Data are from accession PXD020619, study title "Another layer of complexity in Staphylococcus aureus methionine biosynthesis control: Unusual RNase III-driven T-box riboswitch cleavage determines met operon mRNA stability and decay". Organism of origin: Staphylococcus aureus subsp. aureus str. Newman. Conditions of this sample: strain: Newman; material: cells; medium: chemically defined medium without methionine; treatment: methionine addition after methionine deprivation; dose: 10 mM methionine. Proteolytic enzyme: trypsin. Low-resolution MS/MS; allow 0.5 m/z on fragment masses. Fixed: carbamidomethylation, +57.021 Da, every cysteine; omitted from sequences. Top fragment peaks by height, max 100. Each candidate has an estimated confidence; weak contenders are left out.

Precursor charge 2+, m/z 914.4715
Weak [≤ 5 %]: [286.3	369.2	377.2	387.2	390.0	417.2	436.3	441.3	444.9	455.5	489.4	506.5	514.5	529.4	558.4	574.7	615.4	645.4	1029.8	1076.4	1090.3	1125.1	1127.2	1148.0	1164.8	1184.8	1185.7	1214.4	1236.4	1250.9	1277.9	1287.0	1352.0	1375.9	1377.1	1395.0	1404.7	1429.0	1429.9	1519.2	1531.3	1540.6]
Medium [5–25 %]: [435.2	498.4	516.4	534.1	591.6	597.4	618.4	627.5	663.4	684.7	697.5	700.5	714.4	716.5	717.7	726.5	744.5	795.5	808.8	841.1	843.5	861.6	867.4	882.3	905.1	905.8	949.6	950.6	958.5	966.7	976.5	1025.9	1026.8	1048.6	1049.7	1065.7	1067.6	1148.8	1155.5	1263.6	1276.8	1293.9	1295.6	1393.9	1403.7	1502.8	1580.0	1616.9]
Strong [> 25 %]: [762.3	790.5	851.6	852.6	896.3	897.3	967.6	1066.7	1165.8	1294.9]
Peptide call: FTGEVEVVDGGFR[Label:13C(6)15N(4)]VNGK[Label:13C(6)15N(2)] (almost certain, 99%)
Modified residues: a heavy SILAC label on R13 and a heavy SILAC label on K17
Calculated monoisotopic mass: 1826.9282 Da
Precursor mass error: +0.1 ppm
Bond coverage: 14 of 16
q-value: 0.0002
Measured neutral mass: 1826.928 Da
Order not shown by the fragments: G11-F12, G16-K17
Assigned peaks: 852.6 is y(8), 967.6 is y(9), 1066.7 is y(10), 1294.9 is y(12), 790.5 is y(15)(2+), 762.3 is y(14)(2+), 1165.8 is y(11), 976.5 is b(9), 861.6 is b(8), 841.1 is y(16)(2+), 744.5 is b(7)-H2O, 697.5 is y(13)(2+), 843.5 is b(8)-H2O, 1393.9 is y(13), 905.8 is precursor-H2O(2+), 795.5 is y(7), 663.4 is b(6), 950.6 is y(9)-NH3, 591.6 is y(5), 435.2 is b(4), 1502.8 is b(14), 1067.6 is y(10) 13C, 1276.8 is y(12)-H2O, 949.6 is y(9)-H2O, 516.4 is b(5)-H2O, 1049.7 is y(10)-NH3, 1148.8 is y(11)-NH3, 1048.6 is y(10)-H2O, 1403.7 is b(13), 958.5 is b(9)-H2O, 1616.9 is b(15), 1580.0 is y(15), 645.4 is b(6)-H2O, 417.2 is b(4)-H2O, 1395.0 is y(13) 13C, 1404.7 is b(13) 13C, 436.3 is b(4) 13C